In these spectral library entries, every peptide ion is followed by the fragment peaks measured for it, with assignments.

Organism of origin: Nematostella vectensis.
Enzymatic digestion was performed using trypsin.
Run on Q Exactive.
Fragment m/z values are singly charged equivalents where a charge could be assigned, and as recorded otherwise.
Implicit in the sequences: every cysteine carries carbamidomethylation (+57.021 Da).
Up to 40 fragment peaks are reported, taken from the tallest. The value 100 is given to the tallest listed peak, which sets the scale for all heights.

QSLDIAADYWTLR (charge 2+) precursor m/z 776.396
110.072	16	?
120.081	24	?
129.102	35	?
136.076	18	immonium Y
147.113	14	?
159.077	10	?
171.076	10	?
175.119	20	y_1
188.103	9	a_2
198.087	13	b_2-H2O
201.123	17	int SL
215.139	12	int TL
216.098	19	b_2
229.118	16	int LD
243.133	11	?
267.117	11	?
294.145	10	?
311.171	11	b_3-H2O
312.154	12	b_3-NH3
329.180	9	b_3
361.134	9	?
426.198	24	b_4-H2O
427.182	36	b_4-NH3
444.208	9	b_4
512.273	10	?
551.282	11	?
738.392	35	y_5
751.398	33	?
827.512	52	?
850.466	15	?
853.417	22	y_6
924.456	48	y_7
963.553	14	?
995.493	100	y_8
1092.591	19	?
1108.580	30	y_9
1223.608	30	y_10
1336.687	24	y_11
1339.772	16	?
1533.768	60	?
Reliability: almost certain, 99%

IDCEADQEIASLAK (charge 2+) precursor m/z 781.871
110.072	16	?
120.081	22	?
129.102	39	y_1-H2O
130.086	15	y_1-NH3
133.043	32	immonium C(cam)
133.061	9	?
136.076	21	?
147.113	29	y_1
157.133	9	?
175.119	9	?
199.071	8	?
201.123	21	a_2
215.138	9	int EI-CO
218.150	19	y_2
229.119	15	b_2
243.133	15	int EI
262.086	11	int CE-CO
276.064	16	int DC
290.080	23	int CE
316.150	10	?
331.234	9	y_3
361.117	13	int CEA
389.148	19	b_3
405.106	15	int DCE
418.267	27	y_4
476.144	13	int DCEA
489.302	29	y_5
602.387	11	y_6
731.431	14	y_7
773.375	14	?
827.435	8	?
842.467	16	y_8-NH3
859.501	13	?
974.511	44	y_9
1045.551	63	y_10
1174.585	17	y_11
1175.605	13	?
1449.653	10	y_13
1519.773	16	?
1562.773	100	?
Reliability: almost certain, 99%

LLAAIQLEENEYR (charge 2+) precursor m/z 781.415
110.071	6	?
136.076	8	immonium Y
175.119	19	y_1
185.091	4	?
185.129	8	int LA
199.180	61	a_2
216.097	5	?
227.175	74	b_2
228.134	7	?
242.150	18	int IQ
253.592	6	?
256.165	40	int LAA
266.814	4	?
298.212	61	b_3
324.232	5	?
329.181	6	?
338.182	17	y_2
341.256	28	a_4
369.250	81	b_4
375.210	4	?
449.946	5	?
454.341	5	a_5
482.333	8	b_5
497.305	8	?
581.267	8	y_4
628.333	4	?
710.309	23	y_5
839.354	60	y_6
942.956	14	?
952.437	77	y_7
1015.535	6	?
1062.475	48	y_8-H2O
1064.467	8	?
1080.497	100	y_8
1083.561	9	?
1193.578	73	y_9
1264.620	28	y_10
1265.608	8	?
1335.651	50	y_11
1477.401	5	?
Reliability: almost certain, 99%

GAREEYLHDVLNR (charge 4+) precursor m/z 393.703
70.066	40	?
72.081	96	immonium V
73.256	20	?
84.045	20	immonium E-H2O
84.081	15	?
86.097	100	immonium L/I
88.040	7	immonium D
101.071	42	a_2
102.055	25	immonium E
104.053	11	?
110.072	99	immonium H
112.087	10	immonium R-NH3
120.081	12	?
129.066	15	b_2
129.102	25	?
130.087	9	?
136.076	44	immonium Y
147.113	35	?
155.118	91	?
175.119	18	y_1
200.140	7	?
203.121	70	?
205.117	10	?
217.133	15	?
219.150	8	?
231.116	9	?
245.128	25	?
253.092	14	int HD
272.135	14	y_2-NH3
277.650	8	?
289.161	21	y_2
310.176	46	?
402.245	14	y_3
501.314	12	y_4
554.296	17	?
555.300	51	?
616.341	20	y_5
753.400	51	y_6
866.484	8	y_7
1071.483	15	b_9
Reliability: almost certain, 99%

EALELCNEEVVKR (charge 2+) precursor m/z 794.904
110.071	5	?
120.081	6	?
129.102	19	?
133.043	7	immonium C(cam)
136.076	5	?
155.081	6	?
173.092	15	a_2
175.119	23	y_1
183.077	6	b_2-H2O
185.129	5	int AL
201.087	37	b_2
215.139	5	int LE-CO
243.134	25	int LE
268.167	5	?
296.160	14	b_3-H2O
303.213	5	y_2
314.171	12	b_3
339.078	5	?
402.282	7	y_3
425.200	7	b_4-H2O
443.212	13	b_4
501.348	4	y_4
517.258	15	y_8²⁺
573.801	14	y_9²⁺
630.392	8	y_5
638.327	17	y_10²⁺
751.378	13	?
759.438	4	y_6
778.365	5	?
785.900	8	prec-H2O²⁺
856.455	4	y_7-NH3
873.480	12	y_7
879.502	4	?
977.402	13	?
1016.497	5	?
1033.510	66	y_8
1146.591	33	y_9
1275.635	26	y_10
1388.717	21	y_11
1588.799	100	prec
Reliability: almost certain, 99%

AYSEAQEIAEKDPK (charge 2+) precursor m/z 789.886
129.102	15	y_1-H2O
130.086	3	y_1-NH3
136.076	8	immonium Y
147.113	5	y_1
204.134	6	?
207.113	11	a_2
210.025	8	?
226.154	8	y_2-H2O
230.096	4	?
235.108	5	b_2
244.166	54	y_2
258.089	7	?
288.119	3	int SEA
318.177	7	?
431.261	3	?
433.170	3	b_4-H2O
502.161	3	?
575.282	4	?
631.823	4	?
687.363	4	y_6
692.340	3	?
726.362	4	?
781.405	7	?
781.893	14	?
800.458	4	y_7
849.386	16	?
929.495	5	y_8
948.456	10	?
1057.552	3	y_9
1101.513	5	?
1102.568	2	?
1128.591	4	y_10
1149.558	7	?
1234.646	3	?
1262.636	6	?
1335.602	15	b_12
1344.663	9	y_12
1376.677	4	?
1507.703	2	?
1579.801	100	?
Reliability: almost certain, 99%